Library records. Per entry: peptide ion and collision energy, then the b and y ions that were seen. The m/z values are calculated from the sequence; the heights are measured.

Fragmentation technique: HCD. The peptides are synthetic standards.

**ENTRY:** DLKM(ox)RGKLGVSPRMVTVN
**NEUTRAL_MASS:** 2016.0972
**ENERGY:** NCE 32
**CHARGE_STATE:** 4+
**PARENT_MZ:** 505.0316
133.061 ... 9999 (y1)
595.999 ... 7900 (b16+++)
562.316 ... 2800 (b15+++)
893.495 ... 1999 (b16++)
629.022 ... 1200 (b17+++)
597.003 ... 1100 (y16+++)
529.294 ... 900 (b14+++)
479.779 ... 500 (b8++)
842.971 ... 500 (b15++)
229.118 ... 400 (b2)
232.129 ... 400 (y2)
423.237 ... 400 (b7++)
485.614 ... 400 (b13+++)
508.289 ... 300 (b9++)
557.824 ... 300 (b10++)
601.340 ... 200 (b11++)
845.466 ... 200 (b7)
895.000 ... 200 (y16++)
649.866 ... 100 (b12++)
//

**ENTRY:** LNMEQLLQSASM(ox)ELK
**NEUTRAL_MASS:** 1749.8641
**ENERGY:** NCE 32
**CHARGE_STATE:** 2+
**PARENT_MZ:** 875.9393
228.134 ... 9999 (b2)
1022.519 ... 5898 (y9)
909.435 ... 4799 (y8)
781.376 ... 4399 (y7)
1135.603 ... 3701 (y10)
623.307 ... 2800 (y5)
694.344 ... 2400 (y6)
616.276 ... 2199 (b5)
1263.661 ... 1800 (y11)
729.360 ... 1700 (b6)
1392.704 ... 1500 (y12)
359.175 ... 1400 (b3)
147.113 ... 1300 (y1)
842.444 ... 1300 (b7)
488.217 ... 1200 (b4)
389.239 ... 1000 (y3)
260.197 ... 900 (y2)
1128.572 ... 800 (b10)
536.275 ... 700 (y4)
//

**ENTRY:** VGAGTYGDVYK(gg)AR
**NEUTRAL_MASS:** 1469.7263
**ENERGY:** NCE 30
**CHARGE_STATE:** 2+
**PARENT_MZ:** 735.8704
922.474 ... 9999 (y7)
1085.537 ... 6298 (y8)
651.357 ... 3798 (y4)
750.426 ... 2700 (y5)
865.453 ... 2199 (y6)
157.097 ... 1800 (b2)
246.156 ... 1400 (y2)
488.294 ... 1400 (y3)
1186.585 ... 1400 (y9)
1243.607 ... 1400 (y10)
175.119 ... 900 (y1)
543.272 ... 800 (y8++)
686.336 ... 800 (y12++)
228.134 ... 700 (b3)
613.296 ... 700 (b11++)
285.156 ... 500 (b4)
386.203 ... 500 (b5)
622.307 ... 500 (y10++)
648.815 ... 500 (b12++)
657.826 ... 400 (y11++)
721.315 ... 400 (b8)
1371.665 ... 400 (y12)
593.796 ... 300 (y9++)
1225.585 ... 300 (b11)
1314.644 ... 300 (y11)
549.267 ... 200 (b6)
461.741 ... 100 (y7++)
1296.622 ... 100 (b12)
//

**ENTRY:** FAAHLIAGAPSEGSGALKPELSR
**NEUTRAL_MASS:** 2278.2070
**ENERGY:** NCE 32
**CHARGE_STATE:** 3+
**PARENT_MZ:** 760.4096
601.330 ... 9999 (y5)
714.378 ... 8998 (y14++)
540.293 ... 5698 (b5)
813.926 ... 5097 (y17++)
870.468 ... 4399 (y18++)
427.209 ... 3798 (b4)
852.473 ... 3798 (b9)
778.407 ... 3300 (y16++)
653.377 ... 3000 (b6)
729.425 ... 3000 (y6)
842.509 ... 1999 (y7)
1114.621 ... 1999 (y11)
724.414 ... 1700 (b7)
970.568 ... 1700 (y9)
1427.749 ... 1700 (y14)
557.814 ... 1500 (y11++)
927.010 ... 1500 (y19++)
749.897 ... 1100 (y15++)
781.436 ... 1000 (b8)
375.235 ... 900 (y3)
622.336 ... 900 (y12++)
1057.600 ... 900 (y10)
175.119 ... 800 (y1)
219.113 ... 700 (b2)
913.547 ... 700 (y8)
365.216 ... 600 (y6++)
665.852 ... 600 (y13++)
1243.664 ... 600 (y12)
1330.696 ... 600 (y13)
485.788 ... 500 (y9++)
529.304 ... 500 (y10++)
262.151 ... 400 (y2)
504.278 ... 300 (y4)
583.304 ... 300 (b12++)
1437.712 ... 300 (b16)
290.150 ... 200 (b3)
301.169 ... 200 (y5++)
426.740 ... 200 (b9++)
611.814 ... 200 (b13++)
683.841 ... 200 (b15++)
995.539 ... 200 (y20++)
1036.557 ... 200 (b11)
1165.600 ... 200 (b12)
1366.675 ... 200 (b15)
1550.796 ... 200 (b17)
1555.807 ... 200 (y16)
1626.845 ... 200 (y17)
457.277 ... 100 (y8++)
518.782 ... 100 (b11++)
719.360 ... 100 (b16++)
1222.621 ... 100 (b13)
//

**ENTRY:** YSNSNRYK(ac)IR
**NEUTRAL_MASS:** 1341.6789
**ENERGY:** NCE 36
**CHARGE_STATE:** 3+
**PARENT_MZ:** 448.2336
590.315 ... 9999 (y9++)
546.799 ... 3601 (y8++)
175.119 ... 2400 (y1)
621.372 ... 1700 (y4)
489.778 ... 1300 (y7++)
458.309 ... 1100 (y3)
288.203 ... 700 (y2)
722.322 ... 400 (b6)
251.103 ... 300 (b2)
389.240 ... 300 (y5++)
978.548 ... 200 (y7)
//

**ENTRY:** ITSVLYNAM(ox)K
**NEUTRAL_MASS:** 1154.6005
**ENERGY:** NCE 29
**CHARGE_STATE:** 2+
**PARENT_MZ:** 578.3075
941.476 ... 9999 (y8)
755.376 ... 8100 (y6)
642.292 ... 6699 (y5)
215.139 ... 6098 (b2)
1042.524 ... 3701 (y9)
479.228 ... 2400 (y4)
854.444 ... 2199 (y7)
401.239 ... 1300 (b4)
365.185 ... 1200 (y3)
294.148 ... 1100 (y2)
147.113 ... 700 (y1)
302.171 ... 600 (b3)
378.191 ... 600 (y6++)
514.324 ... 300 (b5)
791.430 ... 300 (b7)
427.726 ... 200 (y7++)
521.766 ... 200 (y9++)
//